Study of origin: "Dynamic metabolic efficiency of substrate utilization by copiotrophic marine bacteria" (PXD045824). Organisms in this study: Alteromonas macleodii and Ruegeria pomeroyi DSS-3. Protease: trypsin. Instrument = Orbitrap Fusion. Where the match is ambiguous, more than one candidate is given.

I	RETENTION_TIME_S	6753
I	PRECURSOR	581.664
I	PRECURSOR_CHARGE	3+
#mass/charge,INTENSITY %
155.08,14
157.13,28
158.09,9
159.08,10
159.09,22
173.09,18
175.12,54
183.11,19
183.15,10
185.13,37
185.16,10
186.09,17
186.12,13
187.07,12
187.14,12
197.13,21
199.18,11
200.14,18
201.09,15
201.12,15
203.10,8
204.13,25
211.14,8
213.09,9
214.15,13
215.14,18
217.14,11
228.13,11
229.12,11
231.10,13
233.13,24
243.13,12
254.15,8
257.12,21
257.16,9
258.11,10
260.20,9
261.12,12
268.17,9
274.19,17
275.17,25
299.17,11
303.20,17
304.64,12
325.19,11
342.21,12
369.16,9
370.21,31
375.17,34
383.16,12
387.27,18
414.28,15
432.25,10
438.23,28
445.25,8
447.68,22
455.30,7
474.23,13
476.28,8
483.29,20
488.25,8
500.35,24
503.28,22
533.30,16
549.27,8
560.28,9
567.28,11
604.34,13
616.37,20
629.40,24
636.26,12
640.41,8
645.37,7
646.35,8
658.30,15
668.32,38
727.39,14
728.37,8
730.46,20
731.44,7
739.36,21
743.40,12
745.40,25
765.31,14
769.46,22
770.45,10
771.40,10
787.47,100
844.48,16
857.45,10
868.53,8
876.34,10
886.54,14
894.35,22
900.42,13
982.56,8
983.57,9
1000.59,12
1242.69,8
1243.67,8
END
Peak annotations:
| m/z | ion |
|---|---|
| 175.12 | y1 |
| 274.19 | y2 |
| 387.27 | y3 |
| 500.35 | y4 |
| 629.40 | y5 |
| 787.47 | y7 |
| 886.54 | y8 |
| 1000.59 | y9 |
| 185.13 | b2 |
| 370.21 | b4 |
| 483.29 | b5 |
| 743.40 | b7 |
| 857.45 | b8 |
| 158.09 | y1-NH3 |
| 257.16 | y2-NH3 |
| 769.46 | y7-H2O |
| 770.45 | y7-NH3 |
| 868.53 | y8-H2O |
| 982.56 | y9-H2O |
| 1242.69 | y11-H2O |
| 1243.67 | y11-NH3 |
| 157.13 | a2 |
| 342.21 | a4 |
| 455.30 | a5 |
| 257.12 | internal AAN |
| 299.17 | internal ANL |
| 325.19 | internal NLP |
| 375.17 | internal PYN |
| 474.23 | internal PYNV |
| 488.25 | internal NLPY |
| 983.57 | y9-H2O iso1 |
Best match: IAANLPYNVGTELLVR
Certainty: firm
Next best: n/a
Mods: none | Monoisotopic mass: 1741.9727 Da | Share of listed intensity explained: 38% | Protein: Ribosomal RNA small subunit methyltransferase A (rsmA, Q5LQN0) | Location: 119-134 | Species: Ruegeria pomeroyi | Observed mass: 1741.970 Da